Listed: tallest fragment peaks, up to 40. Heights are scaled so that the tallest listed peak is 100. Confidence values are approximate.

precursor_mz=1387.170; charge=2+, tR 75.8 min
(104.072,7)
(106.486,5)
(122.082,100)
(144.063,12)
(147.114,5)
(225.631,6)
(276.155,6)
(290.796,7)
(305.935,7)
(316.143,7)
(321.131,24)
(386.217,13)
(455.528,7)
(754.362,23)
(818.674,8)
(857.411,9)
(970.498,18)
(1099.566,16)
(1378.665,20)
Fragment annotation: 147.11 y1 +K, 276.16 y2 +E, 754.36 y6, 386.22 b3 +TRQ, 857.41 b7, 970.50 b8 +I, 1099.57 b9 +E, 1378.67 parent-NH3²⁺
Leading candidate: TRQQTNQIETTNQSEFIYSDIEK
Conf.: fairly high, 90%
PTMs: none | Formula: C117H185N33O45 | Theoretical neutral mass: 2772.3202 Da | Share of listed intensity explained: 37% | Backbone bonds with an ion: 7 of 22 | Species: Paramecium tetraurelia | Residues whose order the peaks leave open: T1-Q3, Q4-Q7, T10-I17, Y18-I21

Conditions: Organism of origin: Paramecium tetraurelia. Conditions of this sample: material: whole-cell extract; time: beginning of sexual cycle (meiosis); medium: WGP medium, then starved; extract: anti-FLAG immunoprecipitate. The digest was prepared with trypsin. Run on Q Exactive.